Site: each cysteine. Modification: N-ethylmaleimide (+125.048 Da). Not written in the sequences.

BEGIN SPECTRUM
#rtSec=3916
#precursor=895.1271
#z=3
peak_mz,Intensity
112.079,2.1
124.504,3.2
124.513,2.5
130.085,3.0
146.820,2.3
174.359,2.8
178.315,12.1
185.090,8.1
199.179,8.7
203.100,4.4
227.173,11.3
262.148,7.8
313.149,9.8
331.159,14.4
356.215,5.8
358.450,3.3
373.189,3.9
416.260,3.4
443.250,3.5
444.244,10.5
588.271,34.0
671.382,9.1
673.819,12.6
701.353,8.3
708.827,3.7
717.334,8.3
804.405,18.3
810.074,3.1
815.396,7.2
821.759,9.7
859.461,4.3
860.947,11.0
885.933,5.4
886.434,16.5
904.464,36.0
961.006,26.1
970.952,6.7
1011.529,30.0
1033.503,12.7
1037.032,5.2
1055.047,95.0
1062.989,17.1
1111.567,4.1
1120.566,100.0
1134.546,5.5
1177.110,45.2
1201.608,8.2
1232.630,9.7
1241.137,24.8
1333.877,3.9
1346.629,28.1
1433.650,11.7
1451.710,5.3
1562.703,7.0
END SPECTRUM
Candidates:
1. TTQLMSTLSIRPYASSSTSPASLQR | high, 99%
Formula: C113H191N33O40S | Calculated monoisotopic mass: 2682.3647 Da | Intensity explained: 63% | Bonds covered: 14 of 24 | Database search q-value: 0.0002
Peak annotations:
- 185.090: b2-H2O
- 203.100: b2
- 313.149: b3-H2O
- 331.159: b3
- 373.189: int. QLM
- 416.260: y3
- 444.244: b4
- 671.382: y6
- 804.405: y15 2+
- 859.461: y8
- 860.947: y16 2+
- 904.464: y17 2+
- 961.006: y18 2+
- 1011.529: y19 2+
- 1055.047: y20 2+
- 1111.567: y21-H2O 2+
- 1120.566: y11
- 1134.546: b22 2+
- 1177.110: y22 2+
- 1232.630: y23-NH3 2+
- 1241.137: y23 2+
- 1451.710: y14

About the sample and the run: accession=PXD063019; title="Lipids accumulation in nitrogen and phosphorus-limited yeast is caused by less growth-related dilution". Organisms in this study: Yarrowia lipolytica and Rhodotorula toruloides. The peptides result from digestion with trypsin. Peptide fragmentation: HCD.